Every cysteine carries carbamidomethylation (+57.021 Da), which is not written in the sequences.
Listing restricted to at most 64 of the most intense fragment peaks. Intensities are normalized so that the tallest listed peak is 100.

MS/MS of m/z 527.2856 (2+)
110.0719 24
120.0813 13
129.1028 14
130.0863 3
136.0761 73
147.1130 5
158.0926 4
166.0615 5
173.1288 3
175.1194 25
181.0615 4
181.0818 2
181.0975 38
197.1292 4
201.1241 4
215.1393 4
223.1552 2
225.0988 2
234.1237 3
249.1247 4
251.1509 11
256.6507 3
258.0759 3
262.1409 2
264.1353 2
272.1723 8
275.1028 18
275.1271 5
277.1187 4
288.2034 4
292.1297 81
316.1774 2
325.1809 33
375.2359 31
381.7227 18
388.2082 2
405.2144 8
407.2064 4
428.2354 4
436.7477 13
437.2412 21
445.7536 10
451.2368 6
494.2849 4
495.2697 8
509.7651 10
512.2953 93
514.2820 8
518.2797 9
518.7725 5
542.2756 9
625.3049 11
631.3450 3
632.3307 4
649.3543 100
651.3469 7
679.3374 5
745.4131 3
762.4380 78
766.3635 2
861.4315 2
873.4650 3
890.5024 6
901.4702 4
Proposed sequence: YQIHHSLR, near certain
Formula: C47H72N16O12
Monoisotopic mass: 1052.5516 Da
Intensity explained: 82%
From protein: Hyaluronidase-3 (HYAL3, O43820)
Location: 110-117
Protein's organism: Homo sapiens
Observed mass: 1052.557 Da
Identified fragments:
110.0719 24 Imm-H
120.0813 13 ?
129.1028 14 ?
130.0863 3 ?
136.0761 73 Imm-Y
147.1130 5 ?
158.0926 4 y1-NH3
166.0615 5 ?
173.1288 3 internal-SL-CO
175.1194 25 y1
181.0615 4 ?
181.0818 2 ?
181.0975 38 ?
197.1292 4 ?
201.1241 4 internal-SL
215.1393 4 ?
223.1552 2 internal-IH-CO
225.0988 2 internal-HS
234.1237 3 ?
249.1247 4 ?
251.1509 11 internal-IH
256.6507 3 y4^2
258.0759 3 ?
262.1409 2 ?
264.1353 2 a2
272.1723 8 ?
275.1028 18 b2-NH3
275.1271 5 internal-HH
277.1187 4 ?
288.2034 4 y2
292.1297 81 b2
316.1774 2 y5-H2O^2
325.1809 33 y5^2
375.2359 31 y3
381.7227 18 y6^2
388.2082 2 internal-IHH
405.2144 8 b3
407.2064 4 ?
428.2354 4 ?
436.7477 13 y7-H2O^2
437.2412 21 y7-NH3^2
445.7536 10 y7^2
451.2368 6 ?
494.2849 4 y4-H2O
495.2697 8 y4-NH3
509.7651 10 ?
512.2953 93 y4
514.2820 8 a4
518.2797 9 parent-H2O^2
518.7725 5 parent-NH3^2
542.2756 9 b4
625.3049 11 ?
631.3450 3 y5-H2O
632.3307 4 y5-NH3
649.3543 100 y5
651.3469 7 ?
679.3374 5 b5
745.4131 3 y6-NH3
762.4380 78 y6
766.3635 2 b6
861.4315 2 b7-H2O
873.4650 3 y7-NH3
890.5024 6 y7
901.4702 4 ?

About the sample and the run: The sample originates from Homo sapiens. Fragmentation type: HCD.